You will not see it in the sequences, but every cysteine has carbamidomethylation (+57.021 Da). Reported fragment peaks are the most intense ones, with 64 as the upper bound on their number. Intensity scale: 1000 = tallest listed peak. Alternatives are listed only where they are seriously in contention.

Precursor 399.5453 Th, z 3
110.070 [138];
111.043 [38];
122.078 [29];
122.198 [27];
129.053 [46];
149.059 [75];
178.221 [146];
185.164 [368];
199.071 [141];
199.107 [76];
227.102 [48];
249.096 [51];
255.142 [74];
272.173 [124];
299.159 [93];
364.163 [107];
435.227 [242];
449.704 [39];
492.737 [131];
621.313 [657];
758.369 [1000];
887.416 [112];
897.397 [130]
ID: LVPEHWYPR
How sure: very high, 99%
Next best: n/a
Mods: none; Formula: C58H81N15O13; Theoretical neutral mass: 1195.6138 Da; Precursor mass error: +0.2 ppm; Share of listed intensity explained: 79%; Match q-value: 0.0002; Measured neutral mass: 1195.614 Da; Order not fixed by the main ion series: L1-V2, P8-R9
Fragment ions: 272.173 is y2+, 435.227 is y3+, 621.313 is y4+, 758.369 is y5+, 887.416 is y6+, 492.737 is y7++, 255.142 is y2-NH3+, 185.164 is a2+, 199.107 is internal-PE-CO, 227.102 is internal-PE, 364.163 is internal-PEH, 110.070 is imm H

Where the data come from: Sample origin: Drosophila melanogaster. Sample details: strain: S2 cells; material: nuclear extract; extract: immunoprecipitation eluate. The sample was digested using trypsin. The experiment used Orbitrap Fusion Lumos as its mass spectrometer.